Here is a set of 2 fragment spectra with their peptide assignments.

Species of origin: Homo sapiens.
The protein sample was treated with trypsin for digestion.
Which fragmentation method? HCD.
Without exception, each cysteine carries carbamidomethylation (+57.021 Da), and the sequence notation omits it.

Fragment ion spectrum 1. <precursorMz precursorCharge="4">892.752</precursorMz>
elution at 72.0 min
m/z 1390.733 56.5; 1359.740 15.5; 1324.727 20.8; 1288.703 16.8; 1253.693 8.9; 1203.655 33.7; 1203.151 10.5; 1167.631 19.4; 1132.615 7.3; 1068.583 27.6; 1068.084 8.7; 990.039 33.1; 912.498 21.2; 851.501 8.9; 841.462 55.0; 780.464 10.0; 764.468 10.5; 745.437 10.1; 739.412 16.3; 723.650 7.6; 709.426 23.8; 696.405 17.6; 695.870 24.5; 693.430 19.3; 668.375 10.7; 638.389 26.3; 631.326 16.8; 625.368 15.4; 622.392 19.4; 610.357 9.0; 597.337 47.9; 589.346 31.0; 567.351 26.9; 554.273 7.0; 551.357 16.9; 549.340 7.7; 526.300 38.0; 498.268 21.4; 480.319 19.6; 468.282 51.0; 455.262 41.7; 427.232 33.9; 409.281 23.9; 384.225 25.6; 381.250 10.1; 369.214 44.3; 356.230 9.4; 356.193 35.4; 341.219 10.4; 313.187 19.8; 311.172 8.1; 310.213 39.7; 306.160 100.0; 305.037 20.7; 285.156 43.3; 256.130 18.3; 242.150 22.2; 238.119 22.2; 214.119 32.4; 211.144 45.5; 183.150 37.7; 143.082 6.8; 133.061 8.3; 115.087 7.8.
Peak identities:
306.160: y2
1390.733: y12
841.462: y7
468.282: b5
369.214: b4
285.156: int QGV
310.213: int PLV
356.193: int AQGV
990.039: y17++
214.119: int AAA
589.346: int PQHLL
567.351: b6
638.389: b7
695.870: y12++
409.281: int PLVV
709.426: b8
238.119: b3-H2O
242.150: int VAA
912.498: y8
313.187: int VAAA
480.319: int PLVVA
1167.631: y21++
256.130: b3
551.357: int PLVVAA
631.326: y5
1203.151: y22++
341.219: a4
780.464: b9
851.501: b10
1068.084: y19++
549.340: b6-H2O
Sequence: ASPLVVAAAAAAAVAAQGVPQHLLPPFHAPLPIDMR
Probability correct: 0.90
Theoretical neutral mass: 3566.9548 Da; Protein's organism: Homo sapiens; Precursor neutral mass: 3566.979 Da; Order not shown by the fragments: A1-P3, A11-V14, A16-Q17, G18-V19, P20-L24, P25-H28, P30-L31, P32-D34, M35-R36

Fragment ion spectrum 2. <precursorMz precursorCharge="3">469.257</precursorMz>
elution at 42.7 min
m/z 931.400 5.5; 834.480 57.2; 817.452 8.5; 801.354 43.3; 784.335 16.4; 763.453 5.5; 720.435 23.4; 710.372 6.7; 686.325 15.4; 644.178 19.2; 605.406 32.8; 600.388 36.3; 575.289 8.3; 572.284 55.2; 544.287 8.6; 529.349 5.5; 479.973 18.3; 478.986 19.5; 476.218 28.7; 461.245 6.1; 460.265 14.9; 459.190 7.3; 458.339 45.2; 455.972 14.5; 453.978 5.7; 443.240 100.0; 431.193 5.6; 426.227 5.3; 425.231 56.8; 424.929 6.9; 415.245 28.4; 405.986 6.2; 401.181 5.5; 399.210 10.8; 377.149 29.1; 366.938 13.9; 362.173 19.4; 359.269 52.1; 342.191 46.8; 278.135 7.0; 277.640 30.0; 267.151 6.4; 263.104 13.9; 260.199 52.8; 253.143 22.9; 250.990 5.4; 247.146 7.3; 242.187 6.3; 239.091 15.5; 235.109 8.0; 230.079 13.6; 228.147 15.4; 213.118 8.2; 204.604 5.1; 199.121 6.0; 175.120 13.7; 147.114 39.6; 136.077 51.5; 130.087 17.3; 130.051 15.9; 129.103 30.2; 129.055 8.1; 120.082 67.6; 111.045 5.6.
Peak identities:
443.240: b4
120.082: immonium F
834.480: y7
425.231: b4-H2O
572.284: b5
260.199: y2
359.269: y3
458.339: y4
801.354: b7
147.114: y1
605.406: y5
129.103: y1-H2O
277.640: b5-H2O++
377.149: int NDF
476.218: int NDFV
415.245: a4
720.435: y6
362.173: int DFV
130.087: y1-NH3
784.335: b7-NH3
686.325: b6
263.104: int DF
230.079: int ND
544.287: a5
817.452: y7-NH3
213.118: b4-H2O++
235.109: int DF-CO
247.146: int FV
278.135: b5-NH3++
242.187: y2-H2O
461.245: int DFVV
931.400: b8-NH3
401.181: b7++
Sequence: (+43.01)-RTAAENDFVVLK
Probability correct: 0.99
Theoretical neutral mass: 1404.7361 Da; Protein's organism: Homo sapiens; Precursor neutral mass: 1404.749 Da; Order not shown by the fragments: R1-A4